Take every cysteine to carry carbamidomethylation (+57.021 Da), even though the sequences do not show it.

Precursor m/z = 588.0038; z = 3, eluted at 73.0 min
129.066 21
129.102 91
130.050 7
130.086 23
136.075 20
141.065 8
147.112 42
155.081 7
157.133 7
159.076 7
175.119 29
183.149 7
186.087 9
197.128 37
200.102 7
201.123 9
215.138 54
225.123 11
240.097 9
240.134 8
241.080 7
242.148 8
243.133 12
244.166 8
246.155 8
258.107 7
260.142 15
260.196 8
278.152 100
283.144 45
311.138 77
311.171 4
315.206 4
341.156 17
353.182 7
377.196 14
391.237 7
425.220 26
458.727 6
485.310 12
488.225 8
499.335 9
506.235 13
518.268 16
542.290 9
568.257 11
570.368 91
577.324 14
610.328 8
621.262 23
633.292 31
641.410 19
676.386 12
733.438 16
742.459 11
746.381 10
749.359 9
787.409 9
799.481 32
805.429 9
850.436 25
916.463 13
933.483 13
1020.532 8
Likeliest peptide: KVEQGPPGGIGTAAVRPK
Assignment confidence: 0.99
Modified residues: none | Error: -0.1 ppm | Intensity explained: 32% | Cleavages seen: 9 of 17 | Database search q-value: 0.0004
Explained peaks:
mz,ion
129.102,y1-H2O
130.086,y1-NH3
147.112,y1
242.148,internal-AAV
244.166,y2
311.171,b6-H2O++
391.237,y8-H2O++
499.335,y4
542.290,b5
570.368,y5
641.410,y6
742.459,y7
799.481,y8
850.436,b9
1020.532,b11

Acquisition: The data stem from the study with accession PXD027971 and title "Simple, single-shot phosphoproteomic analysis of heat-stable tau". The study covers Macaca mulatta and Rattus norvegicus. Experimental condition: material: dorsolateral prefrontal cortex; time: 19.5 years of age; age group: aged, low tau phosphorylation; extract: heat-stable fraction, total lysate (unenriched). Cleavage enzyme: trypsin. Instrument for these spectra: Q Exactive.